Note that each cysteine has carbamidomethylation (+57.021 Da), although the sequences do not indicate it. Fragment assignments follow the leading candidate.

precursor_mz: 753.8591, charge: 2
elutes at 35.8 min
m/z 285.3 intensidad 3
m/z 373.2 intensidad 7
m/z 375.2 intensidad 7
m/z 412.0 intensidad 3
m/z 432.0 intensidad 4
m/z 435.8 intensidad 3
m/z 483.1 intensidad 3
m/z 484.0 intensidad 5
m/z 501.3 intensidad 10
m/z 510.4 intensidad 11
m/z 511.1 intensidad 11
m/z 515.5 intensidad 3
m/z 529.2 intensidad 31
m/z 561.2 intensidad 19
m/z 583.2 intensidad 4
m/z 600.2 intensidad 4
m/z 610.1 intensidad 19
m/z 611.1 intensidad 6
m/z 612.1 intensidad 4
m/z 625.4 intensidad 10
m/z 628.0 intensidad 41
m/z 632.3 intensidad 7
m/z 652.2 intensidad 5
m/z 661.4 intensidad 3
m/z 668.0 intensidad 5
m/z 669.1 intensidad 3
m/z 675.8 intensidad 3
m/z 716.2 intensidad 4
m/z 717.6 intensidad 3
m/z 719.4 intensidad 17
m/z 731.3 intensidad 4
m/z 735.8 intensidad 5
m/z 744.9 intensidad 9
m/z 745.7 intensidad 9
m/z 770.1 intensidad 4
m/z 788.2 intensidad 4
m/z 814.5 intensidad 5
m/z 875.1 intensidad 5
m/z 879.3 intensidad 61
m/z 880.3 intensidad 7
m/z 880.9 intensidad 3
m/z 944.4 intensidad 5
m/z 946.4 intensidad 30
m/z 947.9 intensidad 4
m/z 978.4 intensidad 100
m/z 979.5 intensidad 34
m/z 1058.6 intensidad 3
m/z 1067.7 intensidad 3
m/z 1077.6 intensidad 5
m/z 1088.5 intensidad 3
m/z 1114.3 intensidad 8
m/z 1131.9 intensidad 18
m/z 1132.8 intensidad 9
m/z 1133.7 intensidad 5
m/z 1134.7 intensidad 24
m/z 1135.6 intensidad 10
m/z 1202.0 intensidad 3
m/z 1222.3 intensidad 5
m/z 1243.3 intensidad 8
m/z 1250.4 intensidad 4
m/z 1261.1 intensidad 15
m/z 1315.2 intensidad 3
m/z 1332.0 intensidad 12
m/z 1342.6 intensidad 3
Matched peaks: y3 (375.2), y4 (561.2), y5 (632.3), y6 (719.4), y7 (879.3), y8 (978.4), y9 (1077.6), y10 (1134.7), y11(2+) (625.4), b4 (373.2), b6 (529.2), b8 (788.2), b10 (946.4), b6-H2O (511.1), b11-H2O (1114.3), a6 (501.3), p-H2O(2+) (744.9), p-NH3(2+) (745.7), y7 13C (880.3), y8 13C (979.5), y10 13C (1135.6)
Possible identities:
#1 SGLDGVVCSAWEAR, 99%
PTMs: only the fixed ones
Mass error: +6.9 ppm
Bonds covered: 9 of 13
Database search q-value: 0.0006
Observed mass: 1505.704 Da

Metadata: The sample was sourced from Trichococcus patagoniensis. Sample conditions: strain: DSM 18806T; material: cells; treatment: growth at 30 °C; extract: French press lysate, in-gel tryptic digest; fraction: gel slice c. Digestion enzyme: trypsin. Acquired on LTQ Orbitrap with CID. MS2 resolution: low (0.5 m/z tolerance).